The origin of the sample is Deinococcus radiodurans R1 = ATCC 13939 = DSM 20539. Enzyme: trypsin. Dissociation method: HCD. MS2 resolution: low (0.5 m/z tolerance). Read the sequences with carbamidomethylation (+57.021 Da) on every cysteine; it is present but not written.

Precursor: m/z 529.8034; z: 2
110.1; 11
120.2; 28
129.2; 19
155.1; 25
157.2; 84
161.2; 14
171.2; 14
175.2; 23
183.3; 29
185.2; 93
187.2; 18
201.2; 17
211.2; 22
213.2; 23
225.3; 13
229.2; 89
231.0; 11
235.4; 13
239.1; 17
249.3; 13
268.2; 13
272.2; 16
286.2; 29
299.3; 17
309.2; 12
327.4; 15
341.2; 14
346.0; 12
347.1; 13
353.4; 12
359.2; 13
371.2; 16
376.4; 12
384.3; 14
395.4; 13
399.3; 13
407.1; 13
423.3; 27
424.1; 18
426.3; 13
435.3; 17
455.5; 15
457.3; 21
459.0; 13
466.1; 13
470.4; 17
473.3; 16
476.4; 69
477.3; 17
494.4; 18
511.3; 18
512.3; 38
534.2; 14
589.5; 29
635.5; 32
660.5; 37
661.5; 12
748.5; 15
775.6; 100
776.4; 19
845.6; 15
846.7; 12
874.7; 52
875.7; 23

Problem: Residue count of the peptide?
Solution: It has 10 residues.

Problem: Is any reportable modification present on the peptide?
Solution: The answer is no.

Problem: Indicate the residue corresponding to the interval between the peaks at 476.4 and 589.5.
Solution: The interval measures 113.1 and matches leucine or isoleucine (L/I), residue mass 113.1.

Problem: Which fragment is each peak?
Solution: 120.2 [F immonium]; 157.2 [a2 or y1-18]; 175.2 [y1]; 185.2 [b2]; 272.2 [y2]; 371.2 [a4]; 399.3 [b4]; 470.4 [b5]; 476.4 [y4]; 477.3 [y4 M+1]; 494.4 [y9^2+]; 589.5 [y5]; 660.5 [y6]; 661.5 [y6 M+1]; 775.6 [y7]; 776.4 [y7 M+1]; 874.7 [y8]; 875.7 [y8 M+1]

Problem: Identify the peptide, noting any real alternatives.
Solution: ALVDALGFPR 99%